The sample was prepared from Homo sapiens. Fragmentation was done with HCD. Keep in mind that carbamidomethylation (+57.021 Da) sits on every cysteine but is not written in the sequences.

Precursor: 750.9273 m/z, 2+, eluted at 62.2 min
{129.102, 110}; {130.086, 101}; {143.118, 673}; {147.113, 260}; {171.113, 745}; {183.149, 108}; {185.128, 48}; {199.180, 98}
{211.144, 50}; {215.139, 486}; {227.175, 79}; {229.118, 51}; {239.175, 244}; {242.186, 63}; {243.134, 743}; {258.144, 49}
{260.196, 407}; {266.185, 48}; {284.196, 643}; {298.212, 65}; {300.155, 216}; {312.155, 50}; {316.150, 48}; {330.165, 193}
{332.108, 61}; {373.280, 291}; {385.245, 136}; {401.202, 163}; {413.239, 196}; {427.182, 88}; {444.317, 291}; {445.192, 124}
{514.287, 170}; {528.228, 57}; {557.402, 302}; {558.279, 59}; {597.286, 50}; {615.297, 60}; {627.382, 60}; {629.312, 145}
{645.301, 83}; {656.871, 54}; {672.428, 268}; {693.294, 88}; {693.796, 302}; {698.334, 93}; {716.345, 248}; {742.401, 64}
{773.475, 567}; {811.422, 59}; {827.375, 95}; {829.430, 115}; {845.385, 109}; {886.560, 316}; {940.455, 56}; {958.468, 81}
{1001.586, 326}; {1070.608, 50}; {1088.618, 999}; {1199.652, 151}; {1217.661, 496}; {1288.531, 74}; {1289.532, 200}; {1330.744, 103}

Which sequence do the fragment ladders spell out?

The precursor ion at m/z 750.9273 carries charge 2+, so its neutral mass is 1499.840 Da.

From the C-terminus, the y series, with water plus one proton (19.018) as its origin:
y1 147.113: +128.095 = K
y2 260.196: +113.083 = L/I
y3 373.280: +113.084 = L/I
y4 444.317: +71.037 = A
y5 557.402: +113.085 = L/I
y6 672.428: +115.026 = D
y7 773.475: +101.047 = T
y8 886.560: +113.085 = L/I
y9 1001.586: +115.026 = D
y10 1088.618: +87.032 = S
y11 1217.661: +129.043 = E
y12 1330.744: +113.083 = L/I
Spacing between the final y ion and MH+: 170.10 = a gap that fits A + V, or G + L/I (order open)

b series, read from the N-terminus, starting from a proton (1.007):
b2 171.113: +170.106 = a gap that fits A + V, or G + L/I (order open)
b3 284.196: +113.083 = L/I
b4 413.239: +129.043 = E
b6 615.297: +202.058 = a gap that fits A + M, or D + S (order open)
b8 829.430: +214.133 = a gap that fits L/I + T (order open)

Sequence with mass gaps: [170.106 Da]LESDLTDLALLK. Mass does not tell L from I, so L stands for either.

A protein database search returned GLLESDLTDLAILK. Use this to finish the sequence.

170.106: GL, 170.106 by calculation
Calculated mass 1499.845 Da; observed 1499.840 Da.

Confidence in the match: high
Fragment assignments: [(1088.618, "y10"), (171.113, "b2"), (243.134, "int LE"), (143.118, "a2"), (284.196, "b3"), (773.475, "y7"), (1217.661, "y11"), (215.139, "int LT"), (260.196, "y2"), (1001.586, "y9"), (886.560, "y8"), (557.402, "y5"), (373.280, "y3"), (444.317, "y4"), (672.428, "y6"), (147.113, "y1"), (300.155, "int DLA"), (413.239, "b4"), (330.165, "int LES"), (401.202, "int TDLA"), (1199.652, "y11-H2O"), (385.245, "a4"), (445.192, "int LESD"), (829.430, "b8"), (129.102, "y1-H2O"), (1330.744, "y12"), (130.086, "y1-NH3"), (199.180, "int LL-CO"), (227.175, "int LL"), (298.212, "int LAI"), (242.186, "y2-H2O"), (332.108, "int ESD"), (615.297, "b6"), (811.422, "b8-H2O"), (656.871, "y12-H2O²⁺"), (229.118, "int DL"), (1070.608, "y10-H2O"), (312.155, "int LES-H2O"), (597.286, "b6-H2O"), (266.185, "b3-H2O"), (185.128, "int LA"), (316.150, "int SDL")]